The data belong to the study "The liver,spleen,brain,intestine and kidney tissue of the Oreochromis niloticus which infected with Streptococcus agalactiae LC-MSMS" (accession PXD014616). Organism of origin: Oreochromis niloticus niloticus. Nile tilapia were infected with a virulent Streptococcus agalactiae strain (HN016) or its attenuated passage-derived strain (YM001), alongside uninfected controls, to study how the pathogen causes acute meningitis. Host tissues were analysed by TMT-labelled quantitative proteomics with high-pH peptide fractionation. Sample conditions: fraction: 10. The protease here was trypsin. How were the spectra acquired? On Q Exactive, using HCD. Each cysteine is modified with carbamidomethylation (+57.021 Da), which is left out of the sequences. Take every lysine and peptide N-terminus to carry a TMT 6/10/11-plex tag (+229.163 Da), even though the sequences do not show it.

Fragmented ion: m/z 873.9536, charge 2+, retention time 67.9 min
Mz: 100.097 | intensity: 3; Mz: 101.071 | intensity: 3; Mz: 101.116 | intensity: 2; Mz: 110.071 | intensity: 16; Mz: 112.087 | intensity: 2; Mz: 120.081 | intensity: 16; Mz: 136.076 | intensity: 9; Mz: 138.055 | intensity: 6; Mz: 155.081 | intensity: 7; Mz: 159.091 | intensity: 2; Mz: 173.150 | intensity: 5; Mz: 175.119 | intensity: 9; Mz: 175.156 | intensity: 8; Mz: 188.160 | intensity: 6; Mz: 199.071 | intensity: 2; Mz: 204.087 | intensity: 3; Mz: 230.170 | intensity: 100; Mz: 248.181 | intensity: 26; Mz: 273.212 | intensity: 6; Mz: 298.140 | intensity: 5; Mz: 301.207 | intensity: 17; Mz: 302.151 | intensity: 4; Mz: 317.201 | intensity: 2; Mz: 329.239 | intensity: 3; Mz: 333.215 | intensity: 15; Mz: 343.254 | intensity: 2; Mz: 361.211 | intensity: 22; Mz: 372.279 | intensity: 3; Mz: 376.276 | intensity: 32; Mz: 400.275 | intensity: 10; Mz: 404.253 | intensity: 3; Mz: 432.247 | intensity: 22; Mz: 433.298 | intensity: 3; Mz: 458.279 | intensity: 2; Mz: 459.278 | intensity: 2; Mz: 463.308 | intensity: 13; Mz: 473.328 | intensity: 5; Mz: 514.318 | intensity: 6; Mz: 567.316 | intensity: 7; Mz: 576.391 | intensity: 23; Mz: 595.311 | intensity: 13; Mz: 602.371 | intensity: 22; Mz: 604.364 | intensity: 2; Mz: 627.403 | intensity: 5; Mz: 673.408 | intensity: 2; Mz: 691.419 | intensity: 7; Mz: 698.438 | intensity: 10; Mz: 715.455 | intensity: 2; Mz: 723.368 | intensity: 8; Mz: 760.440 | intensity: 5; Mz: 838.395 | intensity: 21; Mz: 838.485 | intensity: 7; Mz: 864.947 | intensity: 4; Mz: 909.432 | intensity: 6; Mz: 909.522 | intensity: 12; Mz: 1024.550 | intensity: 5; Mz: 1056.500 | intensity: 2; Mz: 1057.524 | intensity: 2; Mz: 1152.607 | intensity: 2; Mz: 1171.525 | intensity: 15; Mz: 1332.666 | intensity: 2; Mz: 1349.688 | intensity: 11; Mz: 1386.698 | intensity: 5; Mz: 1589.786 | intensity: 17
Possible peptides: {"MAYQDAFDISK": "90%"}
Mods: only the fixed ones | Calculated mass: 1745.9064 Da | Precursor mass error: -7.9 ppm | Share of listed intensity explained: 60% | Specificity: one end was not made by the enzyme
Peaks accounted for: {"101.071": "imm(Q)", "120.081": "imm(F)", "136.076": "imm(Y)", "230.170": "tag ion", "333.215": "a1", "361.211": "b1", "376.276": "y1", "404.253": "a2", "432.247": "b2", "463.308": "y2", "567.316": "a3", "576.391": "y3", "595.311": "b3", "673.408": "y4-H2O", "691.419": "y4", "723.368": "b4", "838.395": "b5", "838.485": "y5", "864.947": "precursor-H2O++", "909.432": "b6", "909.522": "y6", "1024.550": "y7", "1056.500": "b7", "1152.607": "y8", "1171.525": "b8", "1386.698": "y10"}